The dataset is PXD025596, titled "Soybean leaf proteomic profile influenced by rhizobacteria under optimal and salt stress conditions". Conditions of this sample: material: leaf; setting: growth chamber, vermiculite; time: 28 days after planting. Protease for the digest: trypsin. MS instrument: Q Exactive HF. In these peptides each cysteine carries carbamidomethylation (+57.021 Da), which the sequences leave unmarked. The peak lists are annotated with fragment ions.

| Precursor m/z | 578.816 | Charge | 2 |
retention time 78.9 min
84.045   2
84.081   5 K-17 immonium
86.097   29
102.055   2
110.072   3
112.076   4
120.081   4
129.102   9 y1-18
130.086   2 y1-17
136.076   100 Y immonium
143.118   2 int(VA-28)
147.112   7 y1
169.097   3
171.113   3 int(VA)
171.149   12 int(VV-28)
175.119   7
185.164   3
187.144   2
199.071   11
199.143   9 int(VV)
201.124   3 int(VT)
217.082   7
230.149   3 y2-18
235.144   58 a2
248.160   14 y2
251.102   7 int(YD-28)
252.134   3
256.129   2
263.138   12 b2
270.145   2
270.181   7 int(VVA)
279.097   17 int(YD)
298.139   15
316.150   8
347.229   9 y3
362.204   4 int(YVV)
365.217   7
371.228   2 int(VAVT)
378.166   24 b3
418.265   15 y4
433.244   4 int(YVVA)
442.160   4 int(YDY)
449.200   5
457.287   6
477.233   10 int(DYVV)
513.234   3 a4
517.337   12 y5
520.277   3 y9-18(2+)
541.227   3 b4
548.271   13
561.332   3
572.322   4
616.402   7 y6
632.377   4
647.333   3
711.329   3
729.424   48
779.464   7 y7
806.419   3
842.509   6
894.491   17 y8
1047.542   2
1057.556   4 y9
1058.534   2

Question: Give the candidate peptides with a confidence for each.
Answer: VYDYVVAVTK
ID confidence: 99%

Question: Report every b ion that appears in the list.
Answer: b2, b3 and b4.